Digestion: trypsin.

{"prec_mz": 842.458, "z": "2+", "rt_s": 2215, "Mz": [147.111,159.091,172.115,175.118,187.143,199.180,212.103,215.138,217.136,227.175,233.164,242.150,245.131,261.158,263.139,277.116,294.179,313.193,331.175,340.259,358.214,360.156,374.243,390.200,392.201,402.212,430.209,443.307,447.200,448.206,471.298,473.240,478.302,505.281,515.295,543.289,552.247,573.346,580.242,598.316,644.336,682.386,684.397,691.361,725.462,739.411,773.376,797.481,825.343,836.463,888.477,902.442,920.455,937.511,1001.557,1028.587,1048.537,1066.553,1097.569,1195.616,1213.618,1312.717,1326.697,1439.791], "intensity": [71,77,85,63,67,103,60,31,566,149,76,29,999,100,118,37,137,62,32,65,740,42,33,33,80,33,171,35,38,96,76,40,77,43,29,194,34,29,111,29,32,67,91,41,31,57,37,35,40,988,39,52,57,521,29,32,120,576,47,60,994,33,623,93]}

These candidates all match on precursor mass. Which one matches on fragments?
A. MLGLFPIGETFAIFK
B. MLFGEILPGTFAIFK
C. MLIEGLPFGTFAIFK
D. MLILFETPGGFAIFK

It's D: MLILFETPGGFAIFK. Totals of matched b and y ions: 5 for A, 7 for B, 7 for C and 14 for D.

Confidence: probable
Peak annotations:
m/z 147.111: y1
m/z 199.180: int. LI-CO
m/z 212.103: int. PGG
m/z 217.136: a2
m/z 227.175: int. LI
m/z 233.164: int. LF-CO
m/z 245.131: b2
m/z 261.158: int. LF
m/z 277.116: int. FE
m/z 294.179: y2
m/z 340.259: int. LIL
m/z 358.214: b3
m/z 374.243: int. ILF
m/z 390.200: int. LFE
m/z 430.209: int. PGGFA
m/z 471.298: b4
m/z 478.302: y4
m/z 543.289: int. PGGFAI
m/z 682.386: y6
m/z 739.411: y7
m/z 836.463: y8
m/z 937.511: y9
m/z 1048.537: y10-H2O
m/z 1066.553: y10
m/z 1195.616: y11-H2O
m/z 1213.618: y11
m/z 1326.697: y12
m/z 1439.791: y13